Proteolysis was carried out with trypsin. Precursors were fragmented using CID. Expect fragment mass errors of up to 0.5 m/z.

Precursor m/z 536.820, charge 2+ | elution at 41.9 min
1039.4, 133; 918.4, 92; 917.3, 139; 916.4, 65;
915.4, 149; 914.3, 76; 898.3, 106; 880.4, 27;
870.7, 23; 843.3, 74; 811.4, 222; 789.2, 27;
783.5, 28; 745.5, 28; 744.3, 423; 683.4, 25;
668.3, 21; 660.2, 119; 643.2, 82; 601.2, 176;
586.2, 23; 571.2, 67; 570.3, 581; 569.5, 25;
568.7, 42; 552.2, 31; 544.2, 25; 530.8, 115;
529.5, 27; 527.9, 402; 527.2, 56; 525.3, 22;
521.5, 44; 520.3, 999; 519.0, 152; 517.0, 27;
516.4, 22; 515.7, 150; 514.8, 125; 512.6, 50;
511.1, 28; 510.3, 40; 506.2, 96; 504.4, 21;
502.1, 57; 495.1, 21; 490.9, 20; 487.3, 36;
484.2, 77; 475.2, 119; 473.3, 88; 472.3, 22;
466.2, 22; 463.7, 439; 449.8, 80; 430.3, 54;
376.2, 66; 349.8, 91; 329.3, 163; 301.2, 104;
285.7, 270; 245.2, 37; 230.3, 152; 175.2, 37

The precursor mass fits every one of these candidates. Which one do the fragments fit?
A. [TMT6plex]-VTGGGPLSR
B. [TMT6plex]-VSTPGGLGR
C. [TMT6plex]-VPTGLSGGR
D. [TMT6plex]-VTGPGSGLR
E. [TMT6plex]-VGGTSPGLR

Result: A, [TMT6plex]-VTGGGPLSR. b and y ions matched in the spectrum: 13 for A, 6 for B, 7 for C, 9 for D and 6 for E.

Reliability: almost certain
Matched peaks:
- y4, 472.3
- y6, 586.2
- y7, 643.2
- y8, 744.3
- b1, 329.3
- b2, 430.3
- b3, 487.3
- b4, 544.2
- b5, 601.2
- b7, 811.4
- b8, 898.3
- b8-H2O, 880.4
- a1, 301.2
- a7, 783.5
- p-H2O(2+), 527.9